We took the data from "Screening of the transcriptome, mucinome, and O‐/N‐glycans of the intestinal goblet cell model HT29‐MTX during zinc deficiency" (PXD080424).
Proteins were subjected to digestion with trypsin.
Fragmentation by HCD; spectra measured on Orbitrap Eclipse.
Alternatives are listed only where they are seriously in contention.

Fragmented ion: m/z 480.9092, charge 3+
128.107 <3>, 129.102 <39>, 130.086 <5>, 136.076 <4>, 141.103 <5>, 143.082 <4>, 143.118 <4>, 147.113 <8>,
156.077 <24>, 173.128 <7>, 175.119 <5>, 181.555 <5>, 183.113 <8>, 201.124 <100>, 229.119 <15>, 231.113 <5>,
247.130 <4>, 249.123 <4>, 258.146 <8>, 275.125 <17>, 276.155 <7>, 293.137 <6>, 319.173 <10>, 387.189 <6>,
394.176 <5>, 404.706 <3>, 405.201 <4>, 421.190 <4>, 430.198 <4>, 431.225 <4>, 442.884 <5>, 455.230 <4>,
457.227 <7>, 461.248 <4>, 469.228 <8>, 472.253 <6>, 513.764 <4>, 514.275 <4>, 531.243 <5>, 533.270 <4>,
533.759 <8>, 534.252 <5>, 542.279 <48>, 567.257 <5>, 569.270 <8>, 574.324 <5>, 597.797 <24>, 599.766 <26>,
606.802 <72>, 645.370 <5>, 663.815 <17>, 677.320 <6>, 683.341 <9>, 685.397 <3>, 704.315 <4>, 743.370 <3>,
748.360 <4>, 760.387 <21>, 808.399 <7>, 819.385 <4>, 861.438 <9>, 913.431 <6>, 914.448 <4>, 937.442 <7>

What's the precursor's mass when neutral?
M = (m/z − 1.00728) × 3 = 1439.706 Da.

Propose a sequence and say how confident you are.
DLEGLSQRHEEK - 99%

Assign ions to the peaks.
201.124 [a2] | 606.802 [y10 2+] | 542.279 [y9 2+] | 129.102 [y1-H2O] | 597.797 [y10-H2O 2+] | 229.119 [b2] | 258.146 [y2-H2O] | 533.759 [y9-NH3 2+] | 147.113 [y1] | 276.155 [y2] | 808.399 [y6-H2O] | 457.227 [y7 2+] | 913.431 [y7] | 387.189 [y3-H2O] | 130.086 [y1-NH3] | 405.201 [y3] | 533.270 [y9-H2O 2+] | 513.764 [y8 2+] | 404.706 [y6-H2O 2+] | 743.370 [b7]